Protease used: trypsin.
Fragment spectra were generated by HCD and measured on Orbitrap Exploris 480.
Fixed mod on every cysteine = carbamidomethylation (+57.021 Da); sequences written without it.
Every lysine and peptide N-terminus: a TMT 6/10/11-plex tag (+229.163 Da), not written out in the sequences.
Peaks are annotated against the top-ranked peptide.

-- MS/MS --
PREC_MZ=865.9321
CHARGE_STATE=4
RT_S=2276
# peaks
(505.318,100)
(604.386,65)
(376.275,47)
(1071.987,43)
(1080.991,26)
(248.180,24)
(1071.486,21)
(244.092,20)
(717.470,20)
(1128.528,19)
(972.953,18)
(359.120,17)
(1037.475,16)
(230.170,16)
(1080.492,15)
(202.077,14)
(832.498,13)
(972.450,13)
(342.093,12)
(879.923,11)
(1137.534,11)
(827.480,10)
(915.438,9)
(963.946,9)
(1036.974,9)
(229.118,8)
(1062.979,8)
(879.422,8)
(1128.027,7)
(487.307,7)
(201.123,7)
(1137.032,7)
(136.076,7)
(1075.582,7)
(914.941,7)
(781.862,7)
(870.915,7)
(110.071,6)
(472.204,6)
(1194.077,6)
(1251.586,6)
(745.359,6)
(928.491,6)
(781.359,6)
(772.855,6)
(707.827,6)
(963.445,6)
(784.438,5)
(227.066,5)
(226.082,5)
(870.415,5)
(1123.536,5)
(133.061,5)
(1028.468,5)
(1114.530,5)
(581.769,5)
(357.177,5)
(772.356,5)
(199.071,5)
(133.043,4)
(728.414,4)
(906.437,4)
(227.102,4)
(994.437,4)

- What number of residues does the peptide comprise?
  Residues: 26.

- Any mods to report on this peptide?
  The answer is no.

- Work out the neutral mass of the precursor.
  Multiplying (m/z − 1.00728) by 4 gives a neutral mass of 3459.699 Da.

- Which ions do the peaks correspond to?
  y(1) +K (376.275); y(2) +E (505.318); y(3) +V (604.386); y(4) +L (717.470); y(5) +D (832.498); y(7) +DQ (1075.582); b(10)^2 (707.827); b(11)^2 +F (781.359); b(13)^2 +PV (879.422); b(14)^2 +A (914.941); b(15)^2 +D (972.450); b(16)^2 +E (1036.974); b(17)^2 +S (1080.492); b(18)^2 +L (1137.032); y(2)-H2O (487.307); b(11)-H2O^2 (772.356); b(13)-H2O^2 (870.415); b(13)-NH3^2 (870.915); b(15)-H2O^2 (963.445); b(15)-NH3^2 (963.946); b(16)-NH3^2 (1028.468); b(17)-H2O^2 (1071.486); b(17)-NH3^2 (1071.987); b(18)-H2O^2 (1128.027); b(18)-NH3^2 (1128.528); internal-SL (201.123); internal-ID (229.118); internal-DQ (244.092); internal-IDQ (357.177); internal-DQD (359.120); internal-IDQD (472.204); imm(H) (110.071); imm(C(cam)) (133.043); cleaved tag (230.170); b(11)-H2O^2 iso1 (772.855); b(11)^2 iso1 (781.862); b(13)^2 iso1 (879.923); b(14)^2 iso1 (915.438); b(15)^2 iso1 (972.953); b(16)^2 iso1 (1037.475); b(17)^2 iso1 (1080.991); b(18)^2 iso1 (1137.534)

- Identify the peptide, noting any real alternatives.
  ENCESVHLTDFPVADESLIDQDLVEK
ID confidence: 99%

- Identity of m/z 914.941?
  m/z: 914.941 | Ion: b(14)^2 | Description: the first 14 residues (ENCESVHLTDFPVA), charge 2+